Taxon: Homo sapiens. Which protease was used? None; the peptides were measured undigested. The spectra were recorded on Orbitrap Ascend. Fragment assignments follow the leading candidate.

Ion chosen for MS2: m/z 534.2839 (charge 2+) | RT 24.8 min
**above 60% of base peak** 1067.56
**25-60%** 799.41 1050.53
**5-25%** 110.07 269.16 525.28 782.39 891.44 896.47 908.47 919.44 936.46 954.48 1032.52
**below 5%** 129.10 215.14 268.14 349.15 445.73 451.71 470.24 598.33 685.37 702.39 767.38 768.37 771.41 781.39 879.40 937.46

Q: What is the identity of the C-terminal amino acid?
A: Leucine or isoleucine (L/I)

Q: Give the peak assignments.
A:
ion	m/z
y2 +HI	269.16
y4 +SN	470.24
b5	598.33
b6 +S	685.37
b7 +N	799.41
b8 +H	936.46
b2-NH3	268.14
b7-H2O	781.39
b7-NH3	782.39
b8-NH3	919.44
a7	771.41
a8	908.47
p-H2O^2	525.28
p	1067.56
imm(H)	110.07

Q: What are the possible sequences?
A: QRIAESNHI, 0.99

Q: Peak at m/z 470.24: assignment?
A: At m/z 470.24: y4, corresponding to the last 4 residues (SNHI), charge 1+.

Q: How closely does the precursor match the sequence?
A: m/z calculated: 534.2833. Resulting error: +1.2 ppm.

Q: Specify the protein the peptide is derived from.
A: Alpha-actinin-4 (ACTN4, O43707), residues 595 to 603.

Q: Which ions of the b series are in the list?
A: b5, b6, b7 and b8.